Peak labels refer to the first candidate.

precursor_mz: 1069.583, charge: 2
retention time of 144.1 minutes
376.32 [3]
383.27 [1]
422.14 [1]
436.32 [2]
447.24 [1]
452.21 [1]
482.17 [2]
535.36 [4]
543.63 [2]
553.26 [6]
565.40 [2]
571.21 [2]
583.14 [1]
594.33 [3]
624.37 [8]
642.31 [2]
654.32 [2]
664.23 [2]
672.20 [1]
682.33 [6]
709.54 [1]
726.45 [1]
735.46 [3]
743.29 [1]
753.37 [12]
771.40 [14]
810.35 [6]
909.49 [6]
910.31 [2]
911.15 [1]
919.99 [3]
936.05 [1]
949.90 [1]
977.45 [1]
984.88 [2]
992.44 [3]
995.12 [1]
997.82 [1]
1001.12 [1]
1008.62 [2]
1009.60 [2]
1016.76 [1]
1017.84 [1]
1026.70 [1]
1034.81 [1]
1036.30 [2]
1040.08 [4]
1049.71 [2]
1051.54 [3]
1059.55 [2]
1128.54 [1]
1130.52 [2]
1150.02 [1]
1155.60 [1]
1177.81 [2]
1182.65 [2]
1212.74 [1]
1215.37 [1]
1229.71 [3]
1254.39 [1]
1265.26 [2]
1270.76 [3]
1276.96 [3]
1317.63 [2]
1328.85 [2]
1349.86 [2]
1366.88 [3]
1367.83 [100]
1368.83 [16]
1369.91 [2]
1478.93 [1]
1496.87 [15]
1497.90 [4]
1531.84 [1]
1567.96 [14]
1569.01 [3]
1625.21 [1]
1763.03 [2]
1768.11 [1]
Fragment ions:
y1 +K[TMT6plex] 376.32
y3 +FA 594.33
y5 +TD 810.35
y6 +V 909.49
y7 +V 1008.62
y9 +DF 1270.76
y10 +P 1367.83
y11 +E 1496.87
y12 +A 1567.96
y15²⁺ +ASL 919.99
b8 771.40
b11 +PDF 1130.52
b12 +V 1229.71
y10-H2O 1349.86
b6-H2O 553.26
b7-H2O 624.37
b8-H2O 753.37
y6 13C 910.31
y7 13C 1009.60
y10 13C 1368.83
y11 13C 1497.90
y12 13C 1569.01
Putative peptide: SLVASLAEPDFVVTDFAK[TMT6plex]
Reliability: 99%
Modified residues: a TMT 6/10/11-plex tag on K18
Intensity explained: 69%
Protein: Ubiquitin-like modifier-activating enzyme 1 (UBA1, P22314)
Neutral mass: 2137.151 Da

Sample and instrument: organism=Homo sapiens. Recorded for this sample: strain: SH-SY5Y; material: cell lysate; extract: streptavidin enrichment of probe-labelled proteins. Enzymatic digestion was performed using trypsin. Acquisition details: instrument Orbitrap Fusion Lumos, fragmentation CID. Low-resolution MS/MS; allow 0.5 m/z on fragment masses.